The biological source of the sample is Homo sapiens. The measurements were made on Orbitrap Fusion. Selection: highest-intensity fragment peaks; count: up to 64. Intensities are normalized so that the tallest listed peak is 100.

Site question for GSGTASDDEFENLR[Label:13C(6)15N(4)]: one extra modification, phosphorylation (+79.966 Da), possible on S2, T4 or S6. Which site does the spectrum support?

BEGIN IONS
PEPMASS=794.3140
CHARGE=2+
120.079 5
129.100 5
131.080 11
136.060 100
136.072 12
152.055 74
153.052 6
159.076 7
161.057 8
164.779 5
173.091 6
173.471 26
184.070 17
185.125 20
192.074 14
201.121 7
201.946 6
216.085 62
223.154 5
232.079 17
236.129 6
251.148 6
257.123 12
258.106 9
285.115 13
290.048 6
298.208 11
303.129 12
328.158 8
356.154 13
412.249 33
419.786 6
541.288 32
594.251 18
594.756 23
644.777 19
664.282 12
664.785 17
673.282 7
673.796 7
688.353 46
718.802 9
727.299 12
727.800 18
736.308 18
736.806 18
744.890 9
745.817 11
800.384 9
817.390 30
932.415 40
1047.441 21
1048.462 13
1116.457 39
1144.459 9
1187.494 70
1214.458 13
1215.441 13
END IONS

Site = S6; peptide = GSGTAS[Phospho]DDEFENLR[Label:13C(6)15N(4)]. For b4 at 303.129 and y9 at 1214.458, S6 gives a match and placement on T4 gives none. The signal assigned to b4 at 303.129 and y9 at 1214.458 is compatible with S6 and not with S2.

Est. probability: 99%
Ions assigned:
* 1187.49 = y10-H3PO4
* 688.35 = y5
* 932.42 = y7
* 1116.46 = y9-H3PO4
* 412.25 = y3
* 541.29 = y4
* 817.39 = y6
* 594.76 = y10-H3PO4²⁺ M+1
* 1047.44 = y8
* 185.13 = y1
* 644.78 = y11-H3PO4²⁺
* 594.25 = y10-H3PO4²⁺
* 184.07 = b3-H2O
* 1214.46 = y9
* 1215.44 = y9 M+1
* 356.15 = b5-H2O
* 285.12 = b4-H2O
* 303.13 = b4
* 131.08 = internal GT-CO
* 298.21 = y2
* 800.38 = y6-NH3
* 159.08 = internal GT
* 673.28 = y12-H3PO4²⁺
* 173.09 = internal TA
* 120.08 = imm. F